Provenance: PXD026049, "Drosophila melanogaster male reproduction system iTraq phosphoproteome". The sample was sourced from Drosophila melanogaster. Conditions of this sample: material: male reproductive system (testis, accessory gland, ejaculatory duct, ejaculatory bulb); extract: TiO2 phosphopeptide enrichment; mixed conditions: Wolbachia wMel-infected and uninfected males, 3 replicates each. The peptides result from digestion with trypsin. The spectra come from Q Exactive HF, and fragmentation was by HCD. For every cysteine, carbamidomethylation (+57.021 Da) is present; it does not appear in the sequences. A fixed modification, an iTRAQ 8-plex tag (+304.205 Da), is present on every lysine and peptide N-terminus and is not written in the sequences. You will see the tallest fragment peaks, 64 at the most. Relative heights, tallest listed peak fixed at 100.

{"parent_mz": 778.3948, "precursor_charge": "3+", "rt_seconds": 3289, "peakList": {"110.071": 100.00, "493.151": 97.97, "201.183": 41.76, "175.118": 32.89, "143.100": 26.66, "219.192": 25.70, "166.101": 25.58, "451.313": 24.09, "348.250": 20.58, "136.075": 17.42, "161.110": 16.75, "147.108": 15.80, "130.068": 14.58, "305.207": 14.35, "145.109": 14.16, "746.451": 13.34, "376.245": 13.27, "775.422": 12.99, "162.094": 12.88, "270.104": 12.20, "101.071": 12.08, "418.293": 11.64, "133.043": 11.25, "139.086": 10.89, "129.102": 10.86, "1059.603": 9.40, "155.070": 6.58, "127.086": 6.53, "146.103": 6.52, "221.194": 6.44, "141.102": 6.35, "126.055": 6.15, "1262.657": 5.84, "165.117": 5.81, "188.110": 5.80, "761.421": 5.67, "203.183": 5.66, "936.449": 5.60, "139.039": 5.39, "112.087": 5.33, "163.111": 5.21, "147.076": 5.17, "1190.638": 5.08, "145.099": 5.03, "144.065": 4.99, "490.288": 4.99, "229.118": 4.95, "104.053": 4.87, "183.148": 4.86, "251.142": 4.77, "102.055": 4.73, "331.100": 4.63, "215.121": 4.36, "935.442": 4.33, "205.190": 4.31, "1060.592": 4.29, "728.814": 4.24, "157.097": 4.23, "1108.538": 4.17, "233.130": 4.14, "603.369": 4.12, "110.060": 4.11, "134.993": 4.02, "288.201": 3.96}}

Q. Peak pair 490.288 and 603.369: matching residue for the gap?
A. Observed 113.081, residue mass 113.084, matched to leucine or isoleucine (L/I).

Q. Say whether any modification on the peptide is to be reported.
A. The answer is no.

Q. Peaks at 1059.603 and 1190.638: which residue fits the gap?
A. A difference of 131.035 is observed; it matches methionine (M), residue mass 131.040.

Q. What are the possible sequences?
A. ANIGDCHAMGQQPLTFLR
Assignment confidence: 99%

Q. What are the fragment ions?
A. 110.071 imm(H), 175.118 y1, 348.250 a1, 746.451 y6, 376.245 b1, 775.422 b5, 101.071 imm(Q), 133.043 imm(C(cam)), 1059.603 y9, 112.087 imm(R-NH3), 1190.638 y10, 490.288 b2, 104.053 imm(M), 935.442 b6, 603.369 b3, 288.201 y2

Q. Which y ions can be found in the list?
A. y1, y2, y6, y9 and y10.

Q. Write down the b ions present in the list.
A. b1, b2, b3, b5 and b6.